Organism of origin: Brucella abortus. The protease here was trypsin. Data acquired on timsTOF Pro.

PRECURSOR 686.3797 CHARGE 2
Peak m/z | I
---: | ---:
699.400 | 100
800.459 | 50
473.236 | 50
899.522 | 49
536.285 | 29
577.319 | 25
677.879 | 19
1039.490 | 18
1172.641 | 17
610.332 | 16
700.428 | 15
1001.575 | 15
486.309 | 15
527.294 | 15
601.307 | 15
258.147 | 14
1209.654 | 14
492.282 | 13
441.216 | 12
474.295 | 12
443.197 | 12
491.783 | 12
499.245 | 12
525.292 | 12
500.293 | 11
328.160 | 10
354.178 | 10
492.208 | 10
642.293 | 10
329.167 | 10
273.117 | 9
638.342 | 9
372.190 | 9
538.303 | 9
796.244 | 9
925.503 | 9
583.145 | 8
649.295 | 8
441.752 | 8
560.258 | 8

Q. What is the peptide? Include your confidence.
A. SLGNTVTPQDVIK - 99%

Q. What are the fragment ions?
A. y6 (699.400), y7 (800.459), b5 (473.236), y8 (899.522), y11-H2O²⁺ (577.319), precursor-NH3²⁺ (677.879), b3 (258.147), y9-NH3²⁺ (492.282), y4 (474.295), y9-H2O²⁺ (491.783), b4-H2O (354.178), b4 (372.190), y8-NH3²⁺ (441.752)

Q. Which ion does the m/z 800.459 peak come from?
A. The peak at m/z 800.459 belongs to y7, i.e. the last 7 residues (TPQDVIK), charge 1+.

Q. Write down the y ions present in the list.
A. y4, y6, y7 and y8.